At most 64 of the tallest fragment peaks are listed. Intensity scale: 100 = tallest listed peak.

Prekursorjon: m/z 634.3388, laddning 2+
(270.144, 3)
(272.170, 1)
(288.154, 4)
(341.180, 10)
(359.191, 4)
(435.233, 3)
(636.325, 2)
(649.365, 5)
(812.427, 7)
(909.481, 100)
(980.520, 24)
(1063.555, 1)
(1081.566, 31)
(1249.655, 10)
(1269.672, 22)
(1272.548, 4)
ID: SVTAPYK(+86.04)YPR
Estimated probability: 90%
Mods: hydroxyisobutyrylation on K7 | Mass error: +1.7 ppm | Matched intensity: 84% | Precursor neutral mass: 1266.663 Da
Annotation:
(270.144, 3) [b3-H2O]
(272.170, 1) [y2]
(288.154, 4) [b3]
(341.180, 10) [b4-H2O]
(359.191, 4) [b4]
(435.233, 3) [y3]
(636.325, 2) [unknown]
(649.365, 5) [y4]
(812.427, 7) [y5]
(909.481, 100) [y6]
(980.520, 24) [y7]
(1063.555, 1) [y8-H2O]
(1081.566, 31) [y8]
(1249.655, 10) [unknown]
(1269.672, 22) [unknown]
(1272.548, 4) [unknown]

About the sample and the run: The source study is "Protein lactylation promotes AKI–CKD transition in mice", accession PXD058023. Material from Mus musculus was analysed. Experimental condition: material: kidney. The proteins underwent trypsin digestion. Instrument of acquisition: timsTOF Pro. The peak lists were processed by MaxQuant, which moves fragments of known charge to their 1+ m/z.